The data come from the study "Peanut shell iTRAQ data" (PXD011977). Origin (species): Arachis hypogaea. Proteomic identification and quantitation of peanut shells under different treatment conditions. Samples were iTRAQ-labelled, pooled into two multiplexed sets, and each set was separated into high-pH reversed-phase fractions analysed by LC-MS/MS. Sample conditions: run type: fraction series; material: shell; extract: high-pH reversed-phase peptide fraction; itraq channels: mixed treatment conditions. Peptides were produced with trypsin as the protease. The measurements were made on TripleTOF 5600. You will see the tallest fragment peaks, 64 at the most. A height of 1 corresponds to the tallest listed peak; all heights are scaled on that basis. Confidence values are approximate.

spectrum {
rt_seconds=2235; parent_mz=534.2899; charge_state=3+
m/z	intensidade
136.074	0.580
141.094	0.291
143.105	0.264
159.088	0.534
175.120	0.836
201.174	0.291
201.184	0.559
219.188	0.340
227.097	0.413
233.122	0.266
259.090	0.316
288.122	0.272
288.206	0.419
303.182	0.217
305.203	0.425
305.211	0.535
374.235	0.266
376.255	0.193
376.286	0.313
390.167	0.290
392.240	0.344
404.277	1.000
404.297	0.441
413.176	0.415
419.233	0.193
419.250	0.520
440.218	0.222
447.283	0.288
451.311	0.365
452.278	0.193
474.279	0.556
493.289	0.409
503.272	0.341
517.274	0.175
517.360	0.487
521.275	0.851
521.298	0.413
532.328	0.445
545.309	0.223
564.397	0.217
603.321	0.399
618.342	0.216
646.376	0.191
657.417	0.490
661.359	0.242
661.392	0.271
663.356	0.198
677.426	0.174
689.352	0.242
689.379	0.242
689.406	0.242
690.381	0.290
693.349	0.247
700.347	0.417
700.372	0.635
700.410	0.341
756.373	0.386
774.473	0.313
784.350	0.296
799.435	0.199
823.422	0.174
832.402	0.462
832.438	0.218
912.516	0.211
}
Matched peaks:
- y1, 175.120
- y2, 288.206
- y3, 474.279
- y4, 603.321
- y5, 700.372
- y6, 799.435
- y7, 912.516
- b1, 392.240
- b2, 521.275
- b3, 618.342
- b4, 689.379
- b2-H2O, 503.272
- a2, 493.289
- int PEW, 413.176
- imm(W), 159.088
- intact tag, 305.211
Candidate peptides:
1) (itraq8)-SEPALVPEWLR - 99%
PTMs: an iTRAQ 8-plex tag on the N-terminus
Mass error: -28.0 ppm
Matched intensity: 31%
Bonds covered: 10 of 10
Observed mass: 1599.848 Da
Residues the ladder does not order: none